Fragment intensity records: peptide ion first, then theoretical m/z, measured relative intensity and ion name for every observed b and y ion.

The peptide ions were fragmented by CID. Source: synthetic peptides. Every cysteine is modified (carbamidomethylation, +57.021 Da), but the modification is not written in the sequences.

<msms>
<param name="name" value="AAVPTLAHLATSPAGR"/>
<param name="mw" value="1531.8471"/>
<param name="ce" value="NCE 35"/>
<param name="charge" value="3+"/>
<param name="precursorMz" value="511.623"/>
<MZ>143.08 175.12 200.62 242.15 244.13 294.66 303.18 330.18 339.20 381.22 386.72 400.23 437.76 440.25 455.25 473.28 487.26 490.77 523.80 547.31 553.33 567.32 588.31 597.83 624.37 646.36 651.36 659.35 695.89 731.41 761.43 772.43 874.51 909.49 945.55 1046.60 1133.63</MZ>
<i>0.001 0.001 0.001 0.079 0.002 0.002 0.001 0.001 0.002 0.001 0.001 0.015 0.003 0.002 0.008 0.016 0.007 0.015 0.004 0.003 0.007 0.011 0.018 0.006 0.002 1.000 0.002 0.003 0.068 0.003 0.001 0.001 0.001 0.001 0.002 0.001 0.001</i>
<label>"b2" "y1" "y4(2+)" "b3" "y5(2+)" "y6(2+)" "y3" "y7(2+)" "b4" "b8(2+)" "y8(2+)" "y4" "b9(2+)" "b5" "y9(2+)" "b10(2+)" "y5" "y10(2+)" "b11(2+)" "y11(2+)" "b6" "b12(2+)" "y6" "y12(2+)" "b7" "y13(2+)" "b14(2+)" "y7" "y14(2+)" "y15(2+)" "b8" "y8" "b9" "y9" "b10" "b11" "b12"</label>
</msms>

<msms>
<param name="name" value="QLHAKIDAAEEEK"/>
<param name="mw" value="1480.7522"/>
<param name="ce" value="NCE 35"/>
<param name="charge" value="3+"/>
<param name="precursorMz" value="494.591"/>
<MZ>147.11 190.11 203.10 242.15 267.62 276.16 303.14 346.22 379.21 396.17 403.73 405.20 439.25 450.25 516.76 534.24 539.29 552.28 578.34 603.81 605.28 620.81 668.33 676.31 677.35 691.42 791.34 806.45 877.49 904.43</MZ>
<i>0.161 0.008 0.035 0.086 0.021 1.000 0.082 0.109 0.078 0.053 0.180 0.207 0.101 0.174 0.178 0.196 0.114 0.517 0.130 0.665 0.423 0.974 0.416 0.561 0.407 0.019 0.328 0.027 0.026 0.097</i>
<label>"y1" "b3(2+)" "y3(2+)" "b2" "y4(2+)" "y2" "y5(2+)" "b6(2+)" "b3" "y7(2+)" "b7(2+)" "y3" "b8(2+)" "b4" "y9(2+)" "y4" "b10(2+)" "y10(2+)" "b5" "b11(2+)" "y5" "y11(2+)" "b12(2+)" "y6" "y12(2+)" "b6" "y7" "b7" "b8" "y8"</label>
</msms>

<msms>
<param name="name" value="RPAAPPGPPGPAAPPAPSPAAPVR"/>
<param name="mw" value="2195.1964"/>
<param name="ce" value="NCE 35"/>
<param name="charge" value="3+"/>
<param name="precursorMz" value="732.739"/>
<MZ>254.16 274.19 305.69 324.18 325.20 371.24 396.24 397.73 421.24 433.25 442.28 449.75 481.77 493.29 498.27 513.31 530.30 533.79 565.82 569.31 601.34 610.37 617.84 647.36 649.86 666.36 697.40 701.88 726.90 744.42 750.41 775.43 794.45 841.47 842.45 852.47 865.49 877.97 898.49 900.99 913.49 936.51 962.54 972.03 995.54 1011.55 1020.55 1059.59 1066.58 1130.63 1137.62 1201.67 1234.67 1298.72 1355.74 1402.76 1452.80 1586.84 1606.87 1825.97</MZ>
<i>0.001 0.001 0.005 0.001 0.002 0.010 0.022 0.012 0.004 0.003 0.005 0.018 0.008 0.002 0.009 0.002 1.000 0.086 0.031 0.624 0.003 0.027 0.144 0.017 0.033 0.010 0.007 0.110 0.010 0.004 0.003 0.021 0.089 0.001 0.001 0.003 0.006 0.003 0.017 0.053 0.027 0.006 0.076 0.005 0.001 0.005 0.001 0.303 0.021 0.011 0.340 0.002 0.001 0.005 0.001 0.010 0.003 0.001 0.001 0.001</i>
<label>"b2" "y2" "y6(2+)" "b7(2+)" "b3" "y3" "b4" "y8(2+)" "b9(2+)" "y9(2+)" "y4" "b10(2+)" "y10(2+)" "b5" "b11(2+)" "y5" "y11(2+)" "b12(2+)" "y12(2+)" "b13(2+)" "y13(2+)" "y6" "b14(2+)" "b7" "y14(2+)" "b15(2+)" "y7" "b16(2+)" "y16(2+)" "b8" "b17(2+)" "y17(2+)" "y8" "b9" "b19(2+)" "y19(2+)" "y9" "b20(2+)" "b10" "y20(2+)" "b21(2+)" "y21(2+)" "y10" "y22(2+)" "b11" "b23(2+)" "y23(2+)" "y11" "b12" "y12" "b13" "y13" "b14" "y14" "y15" "b16" "y16" "b18" "y18" "b21"</label>
</msms>

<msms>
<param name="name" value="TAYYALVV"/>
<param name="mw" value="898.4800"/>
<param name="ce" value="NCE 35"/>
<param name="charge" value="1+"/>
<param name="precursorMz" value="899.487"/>
<MZ>330.24 336.16 401.28 499.22 564.34 570.26 683.34 727.40 782.41 798.44</MZ>
<i>0.002 0.009 0.006 0.011 0.021 0.074 0.526 0.036 1.000 0.001</i>
<label>"y3" "b3" "y4" "b4" "y5" "b5" "b6" "y6" "b7" "y7"</label>
</msms>

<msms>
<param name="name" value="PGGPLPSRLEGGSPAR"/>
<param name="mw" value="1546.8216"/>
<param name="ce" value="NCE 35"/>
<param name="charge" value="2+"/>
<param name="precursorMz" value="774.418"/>
<MZ>212.10 246.16 309.16 343.21 393.71 422.24 430.24 438.26 487.26 515.28 519.29 531.29 544.28 563.80 603.32 606.32 620.34 651.84 668.87 673.33 687.36 697.38 762.43 786.41 875.51 942.51 1004.55 1029.54 1061.57 1118.60 1126.60 1205.63 1239.68 1302.68 1336.73 1373.72 1450.78</MZ>
<i>0.001 0.073 0.059 0.097 0.018 0.157 0.076 0.053 0.078 0.122 0.048 0.066 0.995 0.074 0.121 0.072 0.044 0.146 0.199 0.162 0.174 0.268 0.106 0.192 0.086 0.042 1.000 0.027 0.093 0.100 0.072 0.238 0.004 0.064 0.011 0.356 0.002</i>
<label>"b3" "y2" "b4" "y3" "y8(2+)" "b5" "y4" "b9(2+)" "y5" "y10(2+)" "b6" "b11(2+)" "y6" "y11(2+)" "b13(2+)" "b7" "y12(2+)" "b14(2+)" "y13(2+)" "y7" "b15(2+)" "y14(2+)" "b8" "y8" "b9" "y9" "b10" "y10" "b11" "b12" "y11" "b13" "y12" "b14" "y13" "b15" "y15"</label>
</msms>

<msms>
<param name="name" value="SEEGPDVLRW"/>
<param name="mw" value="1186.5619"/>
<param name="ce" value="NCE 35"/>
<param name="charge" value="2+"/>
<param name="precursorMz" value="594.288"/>
<MZ>205.10 217.08 346.12 361.20 393.22 403.15 421.73 474.28 486.25 492.24 500.20 550.77 573.35 615.23 688.38 714.29 785.43 827.38 842.45 971.49 983.48 1100.54</MZ>
<i>0.208 0.506 0.282 0.776 0.074 0.218 0.017 1.000 0.925 0.279 0.002 0.034 0.181 0.090 0.039 0.309 0.759 0.222 0.929 0.676 0.612 0.001</i>
<label>"y1" "b2" "b3" "y2" "y6(2+)" "b4" "y7(2+)" "y3" "y8(2+)" "b9(2+)" "b5" "y9(2+)" "y4" "b6" "y5" "b7" "y6" "b8" "y7" "y8" "b9" "y9"</label>
</msms>

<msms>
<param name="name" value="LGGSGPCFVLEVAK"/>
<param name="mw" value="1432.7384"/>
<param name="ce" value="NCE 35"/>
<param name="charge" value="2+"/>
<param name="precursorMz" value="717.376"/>
<MZ>218.15 228.13 315.17 317.22 372.19 446.26 469.24 483.26 531.79 559.34 560.30 603.81 629.27 632.32 658.41 660.83 776.34 805.48 875.41 965.51 988.49 1062.57 1117.53 1119.59 1206.62 1216.60 1263.64 1287.64 1320.66</MZ>
<i>0.112 0.023 0.084 0.179 0.079 0.326 0.023 0.018 0.365 0.469 0.264 0.262 0.032 0.576 0.363 0.318 0.037 0.288 0.167 0.137 0.132 1.000 0.230 0.764 0.113 0.237 0.046 0.151 0.038</i>
<label>"y2" "b3" "b4" "y3" "b5" "y4" "b6" "y8(2+)" "y9(2+)" "y5" "y10(2+)" "y11(2+)" "b7" "y12(2+)" "y6" "y13(2+)" "b8" "y7" "b9" "y8" "b10" "y9" "b11" "y10" "y11" "b12" "y12" "b13" "y13"</label>
</msms>

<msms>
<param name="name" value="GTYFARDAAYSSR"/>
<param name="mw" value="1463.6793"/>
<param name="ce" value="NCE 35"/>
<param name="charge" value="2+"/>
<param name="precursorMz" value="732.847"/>
<MZ>262.15 322.14 327.66 349.18 385.18 441.71 463.23 469.21 477.23 498.75 512.25 540.25 558.76 572.28 583.28 602.28 645.79 653.81 654.32 696.35 704.34 769.35 811.37 882.41 925.45 953.45 996.49 1116.51 1203.54 1290.57</MZ>
<i>0.062 0.013 0.077 0.070 0.081 0.231 0.050 1.000 0.074 0.055 0.130 0.047 0.162 0.058 0.086 0.065 0.095 0.151 0.561 0.467 0.144 0.151 0.403 0.094 0.026 0.084 0.022 0.131 0.110 0.061</i>
<label>"y2" "b3" "y6(2+)" "y3" "y7(2+)" "b8(2+)" "y8(2+)" "b4" "b9(2+)" "y9(2+)" "y4" "b5" "b10(2+)" "y10(2+)" "y5" "b11(2+)" "b12(2+)" "y11(2+)" "y6" "b6" "y12(2+)" "y7" "b7" "b8" "y8" "b9" "y9" "b10" "b11" "b12"</label>
</msms>